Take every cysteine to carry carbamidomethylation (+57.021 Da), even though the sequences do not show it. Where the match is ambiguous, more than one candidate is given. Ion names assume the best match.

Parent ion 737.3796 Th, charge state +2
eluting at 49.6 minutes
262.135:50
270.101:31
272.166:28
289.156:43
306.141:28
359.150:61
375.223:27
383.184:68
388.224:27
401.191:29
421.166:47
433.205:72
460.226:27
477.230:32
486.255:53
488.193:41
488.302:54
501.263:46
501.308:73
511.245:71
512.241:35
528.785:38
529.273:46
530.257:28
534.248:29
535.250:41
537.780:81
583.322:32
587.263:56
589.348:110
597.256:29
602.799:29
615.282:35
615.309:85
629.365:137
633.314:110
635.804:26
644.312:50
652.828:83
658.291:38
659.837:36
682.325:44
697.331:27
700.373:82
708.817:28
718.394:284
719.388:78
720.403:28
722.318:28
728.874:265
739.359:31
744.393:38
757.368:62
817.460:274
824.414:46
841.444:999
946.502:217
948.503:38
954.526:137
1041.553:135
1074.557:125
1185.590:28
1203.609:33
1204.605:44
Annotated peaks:
| m/z | ion |
|---|---|
| 289.16 | y2+ +NR |
| 388.22 | y3+ +V |
| 501.31 | y4+ +L |
| 629.37 | y5+ +Q |
| 744.39 | y6+ +D |
| 841.44 | y7+ +P |
| 954.53 | y8+ +L |
| 1041.55 | y9+ +S |
| 433.21 | b4+ |
| 633.31 | b6+ +SL |
| 1185.59 | b11+ |
| 824.41 | y7-NH3+ |
| 615.31 | b6-H2O+ |
| 728.87 | precursor-NH3++ |
| 421.17 | int. GFES |
| 477.23 | int. FESL |
Putative IDs:
  VGFESLPDQLVNR | 0.99
Calculated mass: 1472.7623 Da
Precursor mass error: -12.0 ppm
Bond coverage: 8 of 12
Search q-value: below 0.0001
Cleavage: one end was not made by the enzyme
Order not fixed by the main ion series: V1-E4, N12-R13

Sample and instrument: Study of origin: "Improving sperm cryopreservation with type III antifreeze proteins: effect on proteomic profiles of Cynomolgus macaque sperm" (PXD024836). Recorded for this sample: organism: Macaca fascicularis; material: sperm. The peptides come from proteins digested with trypsin. Data were collected on timsTOF Pro.